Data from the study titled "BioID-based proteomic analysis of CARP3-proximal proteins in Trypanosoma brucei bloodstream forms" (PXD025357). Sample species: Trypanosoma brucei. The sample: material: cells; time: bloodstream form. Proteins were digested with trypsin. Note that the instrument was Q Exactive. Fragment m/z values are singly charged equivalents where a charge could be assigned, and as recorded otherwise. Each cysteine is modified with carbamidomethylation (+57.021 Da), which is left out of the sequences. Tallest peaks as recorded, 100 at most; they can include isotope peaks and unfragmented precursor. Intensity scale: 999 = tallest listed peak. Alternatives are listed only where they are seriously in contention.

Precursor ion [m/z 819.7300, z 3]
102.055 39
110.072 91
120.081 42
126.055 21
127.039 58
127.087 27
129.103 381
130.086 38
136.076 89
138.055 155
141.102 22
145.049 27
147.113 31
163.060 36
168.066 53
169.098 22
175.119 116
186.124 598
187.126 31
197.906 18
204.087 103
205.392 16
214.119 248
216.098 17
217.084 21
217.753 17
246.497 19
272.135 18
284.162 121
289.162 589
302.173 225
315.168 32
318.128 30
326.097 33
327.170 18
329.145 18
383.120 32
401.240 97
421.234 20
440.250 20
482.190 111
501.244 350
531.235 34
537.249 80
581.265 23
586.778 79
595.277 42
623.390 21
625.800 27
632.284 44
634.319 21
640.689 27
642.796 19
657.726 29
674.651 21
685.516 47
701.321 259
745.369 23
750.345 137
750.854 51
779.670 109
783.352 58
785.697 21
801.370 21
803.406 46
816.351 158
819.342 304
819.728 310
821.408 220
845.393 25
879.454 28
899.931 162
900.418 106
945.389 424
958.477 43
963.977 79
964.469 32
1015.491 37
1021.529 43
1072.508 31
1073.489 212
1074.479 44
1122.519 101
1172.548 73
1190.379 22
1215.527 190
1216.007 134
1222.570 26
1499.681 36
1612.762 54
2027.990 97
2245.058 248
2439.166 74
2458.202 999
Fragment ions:
175.119 → y(1)
289.162 → y(2)
501.244 → y(4)
701.321 → y(6)
816.351 → y(7)
945.389 → y(8)
1073.489 → y(9)
537.249 → y(9)++
1172.548 → y(10)
586.778 → y(10)++
1499.681 → y(13)
750.345 → y(13)++
1612.762 → y(14)
899.931 → y(16)++
963.977 → y(17)++
2027.990 → y(18)
1122.519 → y(20)++
214.119 → b(2)
315.168 → b(3)
531.235 → b(5)
845.393 → b(8)
958.477 → b(9)
821.408 → b(15)++
272.135 → y(2)-NH3
642.796 → y(11)-NH3++
634.319 → b(12)-H2O++
186.124 → a(2)
819.728 → parent+++
217.084 → internal-TD
318.128 → internal-TDT
102.055 → imm E
187.126 → a(2) iso1
Sequence: NVTDTKGELPTEVKEDAEPDNR, 0.99
Molecular formula: C101H165N29O42
Monoisotopic mass: 2456.1667 Da
Explained intensity: 49%
Protein's organism: Trypanosoma brucei
Measured neutral mass: 2456.168 Da
Order not fixed by the main ion series: N1-V2, G7-E8, P10-E12, A17-E18, P19-D20